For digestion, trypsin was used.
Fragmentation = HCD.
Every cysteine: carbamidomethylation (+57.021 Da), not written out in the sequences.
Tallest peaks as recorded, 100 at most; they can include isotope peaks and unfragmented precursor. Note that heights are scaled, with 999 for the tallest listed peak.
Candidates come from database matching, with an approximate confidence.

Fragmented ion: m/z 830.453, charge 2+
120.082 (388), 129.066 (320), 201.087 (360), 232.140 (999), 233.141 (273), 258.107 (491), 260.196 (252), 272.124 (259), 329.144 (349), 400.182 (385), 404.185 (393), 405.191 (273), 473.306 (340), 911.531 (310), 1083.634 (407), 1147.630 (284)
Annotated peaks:
260.196  y2 +LK
473.306  y4 +NV
1147.630  y10
129.066  b2 +GA
258.107  b3 +E
329.144  b4 +A
400.182  b5 +A
1083.634  y10-CH4SO
201.087  internal-AE
272.124  internal-AEA
Candidates:
* GAEAALTALEM(+15.99)INVLK, probability 90%
Modifications: oxidation on M11 | Monoisotopic mass: 1658.8913 Da | Explained intensity: 57% | Neutral mass: 1658.891 Da | Residues the ladder does not order: G1-A2, T7-I12, N13-V14, L15-K16